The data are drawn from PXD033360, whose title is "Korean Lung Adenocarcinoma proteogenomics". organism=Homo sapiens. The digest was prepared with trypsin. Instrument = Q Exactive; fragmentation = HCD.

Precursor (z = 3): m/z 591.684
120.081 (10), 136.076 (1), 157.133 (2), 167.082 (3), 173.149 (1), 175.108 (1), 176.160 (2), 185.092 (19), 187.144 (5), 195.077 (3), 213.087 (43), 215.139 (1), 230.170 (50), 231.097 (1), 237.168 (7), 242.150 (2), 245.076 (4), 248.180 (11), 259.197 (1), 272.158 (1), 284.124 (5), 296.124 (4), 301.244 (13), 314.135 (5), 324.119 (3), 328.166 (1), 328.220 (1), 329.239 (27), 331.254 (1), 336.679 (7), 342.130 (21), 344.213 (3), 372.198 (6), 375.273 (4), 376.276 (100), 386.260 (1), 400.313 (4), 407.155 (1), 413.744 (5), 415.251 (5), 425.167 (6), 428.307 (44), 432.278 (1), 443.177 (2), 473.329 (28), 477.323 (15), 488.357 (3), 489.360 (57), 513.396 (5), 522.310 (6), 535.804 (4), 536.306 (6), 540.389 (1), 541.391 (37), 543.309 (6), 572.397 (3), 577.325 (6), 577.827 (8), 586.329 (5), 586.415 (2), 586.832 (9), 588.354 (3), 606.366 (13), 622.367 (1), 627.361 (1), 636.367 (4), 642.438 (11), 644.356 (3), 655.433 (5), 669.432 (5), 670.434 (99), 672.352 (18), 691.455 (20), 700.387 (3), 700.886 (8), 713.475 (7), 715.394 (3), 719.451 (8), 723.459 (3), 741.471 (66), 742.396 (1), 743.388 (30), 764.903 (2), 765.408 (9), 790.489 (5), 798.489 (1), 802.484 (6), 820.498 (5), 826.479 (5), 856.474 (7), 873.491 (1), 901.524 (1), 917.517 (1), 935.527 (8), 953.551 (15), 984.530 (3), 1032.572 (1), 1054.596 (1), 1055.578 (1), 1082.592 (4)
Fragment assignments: 376.276 (y1), 489.360 (y2), 691.455 (y4), 820.498 (y5), 935.527 (y6), 1032.572 (y7), 329.239 (b1), 428.307 (b2), 541.391 (b3), 670.434 (b4), 741.471 (b5), 953.551 (b7), 1082.592 (b8), 572.397 (y3-H2O), 802.484 (y5-H2O), 917.517 (y6-H2O), 543.309 (y8-H2O^2), 723.459 (b5-H2O), 301.244 (a1), 400.313 (a2), 513.396 (a3), 642.438 (a4), 713.475 (a5), 1054.596 (a8), 185.092 (int. PD-CO), 187.144 (int. TL-CO), 213.087 (int. PD), 215.139 (int. TL), 231.097 (int. ET), 245.076 (int. DE), 284.124 (int. APD), 324.119 (int. PDE-H2O), 342.130 (int. PDE), 443.177 (int. PDET), 230.170 (whole tag)
Assignment: [TMT6plex]-VVLEAPDETTLK[TMT6plex] (confidence 99%)
Modified residues: a TMT 6/10/11-plex tag on the N-terminus and a TMT 6/10/11-plex tag on K12
Theoretical neutral mass: 1772.0337 Da
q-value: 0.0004
Order taken from the database: none